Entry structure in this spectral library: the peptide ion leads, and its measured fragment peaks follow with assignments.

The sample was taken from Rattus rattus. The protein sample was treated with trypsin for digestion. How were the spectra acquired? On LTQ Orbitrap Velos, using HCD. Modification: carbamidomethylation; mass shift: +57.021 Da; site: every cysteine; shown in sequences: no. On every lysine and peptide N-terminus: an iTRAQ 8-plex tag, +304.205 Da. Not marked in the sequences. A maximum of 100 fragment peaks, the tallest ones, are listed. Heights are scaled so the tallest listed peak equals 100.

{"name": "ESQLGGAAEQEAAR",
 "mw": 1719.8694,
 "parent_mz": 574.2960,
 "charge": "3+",
 "peaks": {"101.071": [11, "Q immonium"],"102.055": [8, "E immonium"],"105.066": 3,"112.087": [4, "R-NH3 immonium"],"129.066": [8, "internal-GA"],"130.050": 2,"136.076": 6,"139.087": 2,"141.066": 4,"141.094": 5,"143.101": 4,"145.101": 5,"147.110": 4,"153.067": 2,"153.109": 9,"155.081": 3,"157.099": 2,"158.093": [10, "y1-NH3"],"158.118": 4,"159.104": [3, "y3(2+)"],"160.079": 3,"171.113": [3, "internal-LG"],"173.092": [5, "internal-AE-CO"],"175.119": [35, "y1"],"186.076": 100,"197.129": 3,"198.087": [5, "internal-SQ-H2O"],"200.104": [2, "internal-GAA"],"201.087": [9, "internal-AE"],"201.184": 10,"203.184": 5,"205.191": 3,"212.103": 4,"216.098": [3, "internal-SQ"],"217.629": 3,"219.194": 7,"221.194": 3,"223.201": 2,"228.134": [3, "internal-LGG"],"229.130": [6, "y2-NH3"],"240.098": [11, "internal-EQ-H2O"],"241.083": 4,"246.157": [6, "y2"],"252.141": 2,"257.125": [3, "internal-GGAA"],"258.109": [9, "internal-EQ"],"260.654": 3,"278.645": [2, "y5-H2O(2+)"],"288.202": 2,"297.119": 2,"300.167": [2, "y3-NH3"],"305.209": [5, "intact tag"],"311.136": [3, "internal-AEQ-H2O"],"312.118": 5,"316.169": 4,"317.194": [19, "y3"],"329.146": [7, "internal-AEQ"],"352.114": 3,"369.140": 4,"381.716": 3,"406.256": [5, "a1"],"428.227": [2, "y4-H2O"],"429.089": 8,"434.252": [49, "b1"],"438.737": 2,"440.177": 2,"444.760": 2,"444.919": 3,"445.120": 56,"445.240": 3,"446.235": [10, "y4"],"451.317": 3,"493.289": [3, "a2"],"503.273": [18, "b2-H2O"],"504.283": [2, "b2-H2O iso1"],"520.299": 7,"521.284": [16, "b2"],"538.311": 11,"539.301": 2,"556.283": [4, "y5-H2O"],"557.269": [7, "y5-NH3"],"603.338": 3,"621.346": [9, "a3"],"631.332": [16, "b3-H2O"],"649.343": [43, "b3"],"685.324": [4, "y6-H2O"],"703.338": [15, "y6"],"734.430": [2, "a4"],"762.427": [4, "b4"],"774.374": [18, "y7"],"819.451": [3, "b5"],"845.416": [3, "y8"],"859.444": [3, "b6-NH3"],"876.468": [13, "b6"],"902.431": [8, "y9"],"919.519": [2, "a7"],"947.506": [5, "b7"],"959.454": [19, "y10"],"1072.546": [3, "y11"],"1147.603": [2, "b9"]}}
Reliability: confident

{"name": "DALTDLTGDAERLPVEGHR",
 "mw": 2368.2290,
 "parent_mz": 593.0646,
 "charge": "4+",
 "peaks": {"102.055": [3, "E immonium"],"110.071": [11, "H immonium"],"112.087": [4, "R-NH3 immonium"],"141.094": 3,"143.101": 2,"145.107": 4,"147.109": 3,"152.107": 2,"153.108": 2,"157.108": [3, "y1-H2O"],"158.093": [5, "y1-NH3"],"159.077": [2, "internal-TG"],"169.134": [2, "internal-PV-CO"],"175.119": [41, "y1"],"183.113": 2,"187.143": [2, "internal-LT-CO"],"195.088": [3, "internal-GH"],"197.129": [4, "internal-PV"],"199.071": [2, "internal-TD-H2O"],"201.124": [10, "internal-DL-CO"],"201.184": 6,"203.185": 4,"215.139": [5, "internal-LT"],"217.082": [10, "internal-TD"],"219.195": 6,"221.194": 3,"229.119": [2, "internal-DL"],"244.093": [2, "internal-GDA"],"269.126": 3,"274.105": [4, "internal-TGD"],"302.683": 3,"305.208": [3, "intact tag"],"312.155": [3, "internal-LTD-H2O"],"322.239": 2,"330.166": [6, "internal-LTD"],"340.163": 3,"344.202": 8,"352.172": [4, "y3-NH3"],"353.208": 6,"357.190": [3, "internal-AER"],"369.200": [25, "y3"],"378.712": 3,"387.718": 3,"401.714": 5,"419.234": 4,"420.237": [66, "b1"],"445.120": 18,"451.317": 7,"463.281": [12, "a2"],"482.279": [12, "y8(2+)"],"490.273": 6,"491.274": [100, "b2"],"498.242": [7, "y4"],"517.782": 3,"546.799": [4, "y9(2+)"],"564.802": 2,"573.806": [3, "y10-NH3(2+)"],"576.365": [8, "a3"],"582.318": [63, "y10(2+)"],"603.366": 3,"604.358": [41, "b3"],"630.282": 2,"634.332": 2,"638.327": 4,"639.834": [14, "y11(2+)"],"659.333": [3, "y12-H2O(2+)"],"659.833": [5, "y12-NH3(2+)"],"668.342": [57, "y12(2+)"],"687.397": [8, "b4-H2O"],"689.349": 2,"694.362": [35, "y6"],"696.852": 3,"705.400": 5,"709.863": [7, "y13-H2O(2+)"],"710.356": [7, "y13-NH3(2+)"],"718.867": [53, "y13(2+)"],"735.877": 2,"743.371": 4,"758.392": 2,"766.400": [6, "y14-H2O(2+)"],"775.407": [23, "y14(2+)"],"781.912": [2, "b12(2+)"],"802.423": [7, "b5-H2O"],"807.452": [13, "y7"],"808.446": [5, "y7 iso1"],"819.437": 5,"820.434": [58, "b5"],"823.913": [3, "y15-H2O(2+)"],"832.923": [15, "y15(2+)"],"874.444": [3, "y16-H2O(2+)"],"883.447": [10, "y16(2+)"],"933.514": [4, "b6"],"940.478": 2,"946.513": [3, "y8-NH3"],"967.478": 3,"989.518": 2,"1024.493": 2,"1040.526": 2,"1068.527": 4,"1262.613": 3}}
Reliability: confident

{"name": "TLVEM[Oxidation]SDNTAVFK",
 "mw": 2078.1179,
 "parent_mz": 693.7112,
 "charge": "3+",
 "peaks": {"101.071": 4,"102.055": [12, "E immonium"],"110.071": 11,"127.087": 4,"129.102": 8,"130.086": 5,"136.075": 7,"139.087": 12,"141.094": 18,"143.101": 19,"143.112": 9,"145.106": 16,"147.109": 16,"149.116": 11,"153.066": 5,"153.106": 4,"157.061": 4,"157.097": 6,"159.104": 7,"161.111": 7,"163.111": 7,"167.081": 6,"169.134": 11,"171.076": 8,"173.092": 5,"175.119": 12,"185.056": 4,"187.126": 5,"195.076": 13,"196.060": 5,"198.087": 15,"199.071": 5,"201.184": 64,"203.066": 7,"203.183": 40,"205.190": 25,"213.087": 10,"213.114": 5,"215.122": 10,"216.098": 21,"219.149": 5,"219.194": 38,"221.194": 26,"223.201": 15,"229.118": 7,"233.132": 8,"235.075": 7,"241.129": 4,"259.075": 20,"267.109": 4,"268.093": 4,"269.125": 4,"277.085": 13,"299.099": [4, "internal-SDN-H2O"],"305.209": [19, "intact tag"],"313.114": [8, "internal-DNT-H2O"],"317.110": [4, "internal-SDN"],"331.124": [4, "internal-DNT"],"346.107": 6,"350.101": [6, "internal-M[Oxidation]SD"],"358.142": 4,"362.232": 16,"374.229": 5,"378.195": 4,"380.200": 10,"382.136": 8,"388.247": 43,"400.147": 6,"406.256": [56, "b1"],"433.267": 9,"445.120": 18,"451.315": [80, "y1"],"461.131": 4,"467.307": 4,"473.335": 9,"475.314": 9,"491.346": [22, "a2"],"501.330": [29, "b2-H2O"],"504.305": 4,"519.341": [100, "b2"],"580.264": 6,"590.414": [23, "a3"],"598.383": [76, "y2"],"618.409": [87, "b3"],"619.404": [22, "b3 iso1"],"635.332": 4,"647.324": 7,"647.817": 5,"697.453": [21, "y3"],"719.456": [7, "a4"],"747.453": [67, "b4"],"768.490": [10, "y4"],"801.437": 4,"830.486": [14, "b5-CH4SO"],"848.498": 7,"851.480": 4,"894.488": [11, "b5"],"1032.550": [7, "b7-CH4SO"],"1096.551": [6, "b7"],"1143.685": 5}}
Reliability: confident